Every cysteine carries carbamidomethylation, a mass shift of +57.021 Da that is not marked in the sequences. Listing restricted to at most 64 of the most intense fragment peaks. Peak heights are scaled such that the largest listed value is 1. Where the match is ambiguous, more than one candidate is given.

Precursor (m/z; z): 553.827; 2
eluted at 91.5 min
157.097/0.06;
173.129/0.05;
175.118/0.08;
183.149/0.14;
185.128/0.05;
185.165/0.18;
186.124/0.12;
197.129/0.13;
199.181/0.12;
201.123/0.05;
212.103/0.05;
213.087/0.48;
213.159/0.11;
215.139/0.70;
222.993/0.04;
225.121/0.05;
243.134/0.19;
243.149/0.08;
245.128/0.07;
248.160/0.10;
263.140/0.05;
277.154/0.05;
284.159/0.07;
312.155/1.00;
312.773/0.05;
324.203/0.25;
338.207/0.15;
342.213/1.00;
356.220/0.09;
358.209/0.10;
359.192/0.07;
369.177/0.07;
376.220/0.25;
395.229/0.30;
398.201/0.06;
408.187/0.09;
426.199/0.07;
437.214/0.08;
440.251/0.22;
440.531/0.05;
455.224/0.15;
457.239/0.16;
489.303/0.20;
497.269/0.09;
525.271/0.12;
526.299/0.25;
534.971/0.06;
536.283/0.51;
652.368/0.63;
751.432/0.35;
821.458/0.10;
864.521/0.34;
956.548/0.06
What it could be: {"EILVYIQTK": 0.99}
Elemental formula: C52H87N11O15 | Intensity explained: 33% | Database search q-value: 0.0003 | From protein: Uncharacterized protein aq_820 (aq_820, O67001) | Residues: 13-21 | Taxon: Aquifex aeolicus | Neutral mass: 1105.639 Da
Peak labels: 215.139 -> a2 | 225.121 -> b2-H2O | 243.134 -> b2 | 248.160 -> y2 | 338.207 -> b3-H2O | 356.220 -> b3 | 358.209 -> y3-H2O | 359.192 -> y3-NH3 | 376.220 -> y3 | 489.303 -> y4 | 652.368 -> y5 | 751.432 -> y6 | 864.521 -> y7

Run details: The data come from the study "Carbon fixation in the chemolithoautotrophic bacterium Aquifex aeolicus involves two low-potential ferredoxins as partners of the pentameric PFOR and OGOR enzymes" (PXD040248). Biological source: Aquifex aeolicus. Sample details: strain: VF5; material: cells; medium: SME mineral medium with H2/CO2 and thiosulfate; time: late exponential phase; extract: soluble fraction. The protein sample was treated with trypsin for digestion. Peptides were fragmented with HCD and the spectra were recorded on Q Exactive.